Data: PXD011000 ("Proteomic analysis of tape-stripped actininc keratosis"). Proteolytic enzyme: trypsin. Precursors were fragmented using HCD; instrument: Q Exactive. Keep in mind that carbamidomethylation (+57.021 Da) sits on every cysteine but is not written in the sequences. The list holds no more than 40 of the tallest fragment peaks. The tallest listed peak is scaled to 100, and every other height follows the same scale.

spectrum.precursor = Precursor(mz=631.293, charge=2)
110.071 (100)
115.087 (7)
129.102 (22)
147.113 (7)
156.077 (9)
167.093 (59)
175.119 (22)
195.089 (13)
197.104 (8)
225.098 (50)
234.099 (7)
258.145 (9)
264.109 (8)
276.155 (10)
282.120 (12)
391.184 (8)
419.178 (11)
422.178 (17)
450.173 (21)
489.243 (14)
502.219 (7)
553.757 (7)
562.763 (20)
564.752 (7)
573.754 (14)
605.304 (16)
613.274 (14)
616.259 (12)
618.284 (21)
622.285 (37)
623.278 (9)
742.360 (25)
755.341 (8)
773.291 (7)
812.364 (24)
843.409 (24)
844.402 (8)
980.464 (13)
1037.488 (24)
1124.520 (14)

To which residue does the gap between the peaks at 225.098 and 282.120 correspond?
gap=57.022; residue=glycine (G); residue mass=57.021

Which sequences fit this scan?
- HSGHTHSQAGSR (confidence 0.99)

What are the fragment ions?
110.071 is imm(H) | 167.093 is internal-GH-28 | 225.098 is b2 | 622.285 is precursor-18^2 | 742.360 is y7 | 843.409 is y8 | 1037.488 is y10 | 175.119 is y1 | 562.763 is y11^2 | 605.304 is y6 | 1124.520 is y11 | 195.089 is internal-GH | 980.464 is y9 | 282.120 is b3 | 419.178 is b4 | 197.104 is a2 | 264.109 is b3-18 | 391.184 is a4 | 502.219 is b5-18 | 553.757 is y11-18^2

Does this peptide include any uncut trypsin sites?
Zero missed sites.